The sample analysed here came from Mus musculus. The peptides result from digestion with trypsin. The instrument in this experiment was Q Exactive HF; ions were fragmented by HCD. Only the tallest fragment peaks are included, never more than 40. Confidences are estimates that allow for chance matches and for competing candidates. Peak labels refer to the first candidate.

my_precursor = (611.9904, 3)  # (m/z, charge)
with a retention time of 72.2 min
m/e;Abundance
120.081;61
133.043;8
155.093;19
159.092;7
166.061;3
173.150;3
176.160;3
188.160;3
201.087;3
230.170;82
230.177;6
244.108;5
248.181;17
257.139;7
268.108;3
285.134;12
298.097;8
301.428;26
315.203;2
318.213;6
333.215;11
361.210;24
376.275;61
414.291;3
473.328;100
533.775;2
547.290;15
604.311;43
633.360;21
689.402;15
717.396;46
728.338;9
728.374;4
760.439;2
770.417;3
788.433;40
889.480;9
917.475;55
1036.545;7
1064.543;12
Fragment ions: 376.275 is y1; 473.328 is y2; 633.360 is y3; 770.417 is y4; 361.210 is b1; 547.290 is b2; 604.311 is b3; 717.396 is b4; 788.433 is b5; 917.475 is b6; 1064.543 is b7; 728.374 is y10-H2O++; 333.215 is a1; 689.402 is a4; 760.439 is a5; 889.480 is a6; 1036.545 is a7; 201.087 is int. AE; 244.108 is int. WG; 257.139 is int. FH-CO; 285.134 is int. FH; 298.097 is int. HC(+57.02); 120.081 is immonium F; 133.043 is immonium C(cam); 159.092 is immonium W; 230.170 is whole tag
Call: (+229.16)-MWGLAEFHC(+57.02)PK(+229.16)
Certainty: secure, 99%
Molecular formula: C79[13C]8H130N18[15N]2O19S2 | Calculated monoisotopic mass: 1832.9472 Da | Mass error: +1.2 ppm | Protein: Shiftless antiviral inhibitor of ribosomal frameshifting protein homolog (Shfl, Q8CAK3) | Residues: 147-157